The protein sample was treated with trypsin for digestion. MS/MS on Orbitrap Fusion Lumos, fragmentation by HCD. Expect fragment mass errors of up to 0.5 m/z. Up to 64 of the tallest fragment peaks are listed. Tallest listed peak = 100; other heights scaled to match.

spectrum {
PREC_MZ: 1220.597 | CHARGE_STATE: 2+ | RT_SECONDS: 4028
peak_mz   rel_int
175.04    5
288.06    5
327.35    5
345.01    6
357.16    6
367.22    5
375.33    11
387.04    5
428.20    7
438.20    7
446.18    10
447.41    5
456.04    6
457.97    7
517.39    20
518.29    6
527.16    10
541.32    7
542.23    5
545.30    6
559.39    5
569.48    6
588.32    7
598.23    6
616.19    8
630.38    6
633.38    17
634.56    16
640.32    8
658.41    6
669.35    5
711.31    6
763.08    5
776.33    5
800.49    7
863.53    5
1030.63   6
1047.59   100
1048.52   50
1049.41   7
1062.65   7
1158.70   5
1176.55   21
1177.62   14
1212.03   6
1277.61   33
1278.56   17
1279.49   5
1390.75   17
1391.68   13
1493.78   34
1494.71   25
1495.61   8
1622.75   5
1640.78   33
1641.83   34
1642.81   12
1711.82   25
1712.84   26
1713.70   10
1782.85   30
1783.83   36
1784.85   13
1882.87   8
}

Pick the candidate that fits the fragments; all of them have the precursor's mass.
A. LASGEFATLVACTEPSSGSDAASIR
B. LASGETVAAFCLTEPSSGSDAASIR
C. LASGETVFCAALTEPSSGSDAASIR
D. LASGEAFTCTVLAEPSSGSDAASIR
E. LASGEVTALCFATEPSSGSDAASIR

Answer B: LASGETVAAFCLTEPSSGSDAASIR.

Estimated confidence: 90%
Explained peaks:
ion	m/z
y1	175.04
y3-18	357.16
y3	375.33
y4-18	428.20
y4	446.18
y5	517.39
y5 iso1	518.29
b6-18	541.32
b6	559.39
a7	630.38
b7-18	640.32
b7	658.41
b8-18	711.31
y8	776.33
b9	800.49
y9	863.53
y11-17	1030.63
y11	1047.59
y11 iso1	1048.52
y12-18	1158.70
y12	1176.55
y12 iso1	1177.62
y13	1277.61
y13 iso1	1278.56
y14	1390.75
y14 iso1	1391.68
y15	1493.78
y15 iso1	1494.71
y16-18	1622.75
y16	1640.78
y16 iso1	1641.83
y17	1711.82
y17 iso1	1712.84
y18	1782.85
y18 iso1	1783.83